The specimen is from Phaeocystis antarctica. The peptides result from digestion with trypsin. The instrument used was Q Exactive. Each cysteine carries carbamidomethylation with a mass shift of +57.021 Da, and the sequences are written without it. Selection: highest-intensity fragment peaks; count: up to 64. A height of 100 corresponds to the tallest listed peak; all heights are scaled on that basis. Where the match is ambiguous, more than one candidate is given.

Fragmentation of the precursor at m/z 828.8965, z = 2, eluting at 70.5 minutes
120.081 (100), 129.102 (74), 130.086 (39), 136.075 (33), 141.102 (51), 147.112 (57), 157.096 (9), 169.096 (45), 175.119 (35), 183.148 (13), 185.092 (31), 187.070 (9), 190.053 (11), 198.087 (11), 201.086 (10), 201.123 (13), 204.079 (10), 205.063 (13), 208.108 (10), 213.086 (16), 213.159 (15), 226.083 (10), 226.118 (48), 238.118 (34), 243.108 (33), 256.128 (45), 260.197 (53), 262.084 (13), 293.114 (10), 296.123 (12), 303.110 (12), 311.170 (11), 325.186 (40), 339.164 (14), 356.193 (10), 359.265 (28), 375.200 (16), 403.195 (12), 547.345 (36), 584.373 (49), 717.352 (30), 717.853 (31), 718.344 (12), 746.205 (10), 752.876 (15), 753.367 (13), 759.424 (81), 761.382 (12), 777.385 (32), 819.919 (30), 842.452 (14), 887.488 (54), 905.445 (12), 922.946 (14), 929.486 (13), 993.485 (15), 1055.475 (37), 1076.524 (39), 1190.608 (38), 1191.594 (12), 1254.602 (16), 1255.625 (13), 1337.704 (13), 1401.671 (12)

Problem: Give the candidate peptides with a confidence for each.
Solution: APSFGGFSM(ox)PDTSVLK - very likely, 90%

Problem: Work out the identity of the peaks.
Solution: y(1) 147.11, y(2) 260.20, y(3) 359.27, y(5) 547.35, y(7) 759.42, y(9) 993.49, y(12) 1254.60, y(13) 1401.67, b(2) 169.10, b(3) 256.13, b(4) 403.20, y(1)-H2O 129.10, y(1)-NH3 130.09, y(12)-CH4SO 1190.61, b(3)-H2O 238.12, a(2) 141.10, a(4) 375.20, imm F 120.08

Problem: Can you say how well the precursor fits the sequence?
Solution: The calculated m/z equals 828.9005; accordingly, the error equals -4.9 ppm.

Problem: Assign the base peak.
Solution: m/z 120.081, ion imm F, the immonium ion of phenylalanine.